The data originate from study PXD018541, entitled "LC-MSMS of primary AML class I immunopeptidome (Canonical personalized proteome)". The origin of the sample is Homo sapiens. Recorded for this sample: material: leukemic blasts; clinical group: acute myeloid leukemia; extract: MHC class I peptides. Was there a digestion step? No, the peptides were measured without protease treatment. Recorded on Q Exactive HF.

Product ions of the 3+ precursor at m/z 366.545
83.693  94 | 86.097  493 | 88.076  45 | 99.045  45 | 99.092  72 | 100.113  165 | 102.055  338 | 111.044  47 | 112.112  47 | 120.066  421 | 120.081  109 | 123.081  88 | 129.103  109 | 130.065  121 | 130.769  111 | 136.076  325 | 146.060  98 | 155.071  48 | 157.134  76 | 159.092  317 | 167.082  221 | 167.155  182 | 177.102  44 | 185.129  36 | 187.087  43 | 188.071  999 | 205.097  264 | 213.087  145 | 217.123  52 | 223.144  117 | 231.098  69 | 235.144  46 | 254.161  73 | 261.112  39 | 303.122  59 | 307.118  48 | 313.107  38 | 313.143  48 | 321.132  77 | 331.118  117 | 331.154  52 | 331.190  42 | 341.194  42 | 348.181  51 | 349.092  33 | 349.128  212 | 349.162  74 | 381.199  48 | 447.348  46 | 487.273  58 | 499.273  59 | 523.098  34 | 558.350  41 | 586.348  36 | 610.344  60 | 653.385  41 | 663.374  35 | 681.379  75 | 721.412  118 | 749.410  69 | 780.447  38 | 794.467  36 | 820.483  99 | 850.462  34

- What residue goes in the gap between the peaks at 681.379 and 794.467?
  The gap amounts to 113.088; the matching residue is leucine or isoleucine (L/I) at residue mass 113.084.

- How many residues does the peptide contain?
  Residue count: 9.

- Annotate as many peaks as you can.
  205.10 y1 +W, 381.20 b3 +SRH, 610.34 b5 +TK, 681.38 b6 +A, 341.19 b6 2+, 794.47 b7 +I, 187.09 y1-H2O, 663.37 b6-H2O, 653.39 a6, 86.10 Imm-L/I, 159.09 Imm-W

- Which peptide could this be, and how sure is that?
  - SRHTKAIVW (0.99)

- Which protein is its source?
  ATP-citrate synthase (ACLY, P53396), residues 494 to 502.

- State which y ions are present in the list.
  y1.

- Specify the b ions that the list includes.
  b3, b5, b6 and b7.